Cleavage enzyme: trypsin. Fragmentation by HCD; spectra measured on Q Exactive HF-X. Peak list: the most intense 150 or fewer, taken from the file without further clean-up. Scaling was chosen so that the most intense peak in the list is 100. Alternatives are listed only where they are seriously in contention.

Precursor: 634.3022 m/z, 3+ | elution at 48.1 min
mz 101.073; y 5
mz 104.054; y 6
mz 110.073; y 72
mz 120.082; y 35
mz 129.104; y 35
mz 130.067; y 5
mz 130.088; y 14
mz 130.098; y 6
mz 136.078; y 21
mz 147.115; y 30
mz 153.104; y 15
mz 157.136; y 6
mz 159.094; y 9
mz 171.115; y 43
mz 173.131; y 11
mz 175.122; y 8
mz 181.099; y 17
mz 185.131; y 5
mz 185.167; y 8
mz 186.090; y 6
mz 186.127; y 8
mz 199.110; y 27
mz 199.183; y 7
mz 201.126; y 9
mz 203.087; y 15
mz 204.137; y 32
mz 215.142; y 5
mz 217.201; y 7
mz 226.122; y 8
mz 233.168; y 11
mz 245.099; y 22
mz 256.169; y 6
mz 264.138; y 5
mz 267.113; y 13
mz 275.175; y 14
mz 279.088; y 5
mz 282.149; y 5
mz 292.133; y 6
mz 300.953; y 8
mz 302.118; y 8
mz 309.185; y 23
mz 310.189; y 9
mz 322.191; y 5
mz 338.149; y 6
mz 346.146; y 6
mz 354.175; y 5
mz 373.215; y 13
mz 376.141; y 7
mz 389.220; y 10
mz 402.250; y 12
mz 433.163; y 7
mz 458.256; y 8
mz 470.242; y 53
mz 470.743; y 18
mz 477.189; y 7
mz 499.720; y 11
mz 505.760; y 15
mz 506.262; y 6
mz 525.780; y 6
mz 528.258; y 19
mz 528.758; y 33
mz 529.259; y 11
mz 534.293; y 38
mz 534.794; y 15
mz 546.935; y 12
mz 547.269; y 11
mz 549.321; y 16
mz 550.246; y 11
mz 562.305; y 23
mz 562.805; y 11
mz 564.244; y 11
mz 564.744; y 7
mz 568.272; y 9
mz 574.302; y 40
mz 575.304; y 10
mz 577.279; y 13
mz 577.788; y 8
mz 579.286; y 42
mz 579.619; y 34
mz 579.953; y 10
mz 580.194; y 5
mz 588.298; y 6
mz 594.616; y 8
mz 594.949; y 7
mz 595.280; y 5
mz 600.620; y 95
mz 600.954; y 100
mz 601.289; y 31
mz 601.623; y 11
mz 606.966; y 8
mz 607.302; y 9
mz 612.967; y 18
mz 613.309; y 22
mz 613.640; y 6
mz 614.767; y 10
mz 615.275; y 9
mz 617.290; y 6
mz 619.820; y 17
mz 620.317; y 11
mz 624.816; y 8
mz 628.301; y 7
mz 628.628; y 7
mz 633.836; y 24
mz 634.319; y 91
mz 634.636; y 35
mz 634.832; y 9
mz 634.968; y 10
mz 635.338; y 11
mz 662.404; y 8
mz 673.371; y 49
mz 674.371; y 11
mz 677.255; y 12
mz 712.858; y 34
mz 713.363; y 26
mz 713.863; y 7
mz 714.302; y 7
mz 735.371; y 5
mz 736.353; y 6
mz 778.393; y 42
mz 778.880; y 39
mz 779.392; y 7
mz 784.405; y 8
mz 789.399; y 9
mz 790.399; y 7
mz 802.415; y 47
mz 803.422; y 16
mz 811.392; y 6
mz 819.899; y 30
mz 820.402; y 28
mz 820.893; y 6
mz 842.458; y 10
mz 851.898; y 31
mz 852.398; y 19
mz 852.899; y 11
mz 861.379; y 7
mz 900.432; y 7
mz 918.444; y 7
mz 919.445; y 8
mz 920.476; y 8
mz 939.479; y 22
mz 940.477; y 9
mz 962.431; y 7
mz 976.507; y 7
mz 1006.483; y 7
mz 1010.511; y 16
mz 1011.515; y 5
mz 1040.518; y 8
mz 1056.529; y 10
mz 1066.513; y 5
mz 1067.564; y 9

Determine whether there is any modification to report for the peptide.
Yes, list oxidation on M3.

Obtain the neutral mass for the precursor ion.
M = (m/z − 1.00728) × 3 = 1899.885 Da.

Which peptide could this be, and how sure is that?
TPM[Oxidation]MWDIAHEVGQNAGK
Posterior probability: 0.90
Lower-ranked matches: TPMM[Oxidation]WDIAHEVGQNAGK 0.05

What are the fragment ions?
600.954 y16^3+ M+1, 600.620 y16^3+, 110.073 imm H, 470.242 y9^2+, 673.371 y7, 802.415 y8, 171.115 a2, 574.302 y6, 129.104 y1-H2O, 712.858 y13^2+, 204.137 y2, 851.898 y15^2+, 601.289 y16^3+ M+2, 147.115 y1, 819.899 y15-CH4SO^2+, 820.402 y15-CH4SO^2+ M+1, 199.110 b2, 713.363 y13^2+ M+1, 562.305 y11^2+, 939.479 y9, 245.099 internal-PM[Oxidation], 852.398 y15^2+ M+1, 612.967 precursor-CH4SO^3+, 470.743 y9^2+ M+1, 619.820 y12^2+, 181.099 b2-H2O, 803.422 y8 M+1, 1010.511 y10, 505.760 y10^2+, 130.088 y1-NH3, 275.175 y3, 267.113 internal-HE, 677.255 internal-PM[Oxidation]MWD, 852.899 y15^2+ M+2, 601.623 y16^3+ M+3, 562.805 y11^2+ M+1, 620.317 y12^2+ M+1, 550.246 b9^2+, 674.371 y7 M+1, 389.220 y4, 575.304 y6 M+1, 614.767 b10^2+, 159.094 imm W, 568.272 y15^3+, 940.477 y9 M+1, 784.405 y8-H2O, 186.127 y2-H2O, 302.118 internal-WD, 628.301 precursor-H2O^3+, 962.431 b8, 713.863 y13^2+ M+2, 376.141 internal-PM[Oxidation]M, 477.189 b4, 900.432 y16^2+, 714.302 b6-CH4SO, 186.090 internal-GQ, 157.136 internal-IA-CO, 506.262 y10^2+ M+1, 338.149 internal-AHE, 346.146 b3, 104.054 imm M, 185.131 internal-IA, 580.194 internal-M[Oxidation]MWD, 322.191 internal-IAH, 101.073 imm Q, 279.088 internal-M[Oxidation]M, 1011.515 y10 M+1, 282.149 b3-CH4SO